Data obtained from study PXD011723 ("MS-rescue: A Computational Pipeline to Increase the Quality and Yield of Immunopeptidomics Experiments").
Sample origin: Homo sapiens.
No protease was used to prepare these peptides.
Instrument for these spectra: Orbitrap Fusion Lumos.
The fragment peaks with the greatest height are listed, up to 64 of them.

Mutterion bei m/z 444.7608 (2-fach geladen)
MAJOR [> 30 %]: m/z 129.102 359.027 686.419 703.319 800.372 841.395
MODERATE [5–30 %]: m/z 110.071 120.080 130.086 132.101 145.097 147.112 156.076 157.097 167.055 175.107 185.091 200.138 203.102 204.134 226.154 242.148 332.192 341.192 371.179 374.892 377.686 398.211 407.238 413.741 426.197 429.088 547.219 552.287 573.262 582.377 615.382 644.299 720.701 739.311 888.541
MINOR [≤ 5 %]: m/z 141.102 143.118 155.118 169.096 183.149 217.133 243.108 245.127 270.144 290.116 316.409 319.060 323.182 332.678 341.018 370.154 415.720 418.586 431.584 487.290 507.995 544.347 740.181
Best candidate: TTAAVLQGK (confident)
Modifications: none | Chemical formula: C38H69N11O13 | Calculated mass: 887.5076 Da | Error: -0.7 ppm | Bonds covered: 6 of 8 | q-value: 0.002 | Protein match: Microtubule-actin cross-linking factor 1, isoforms 1/2/3/4/5 (MACF1, Q9UPN3) | Position in protein: 4186-4194
Matched peaks:
ion	m/z
y1-H2O	129.102
y7	686.419
y1-NH3	130.086
y6	615.382
b2-H2O	185.091
a2	175.107
b2	203.102
y1	147.112
y3	332.192
y2	204.134
y5	544.347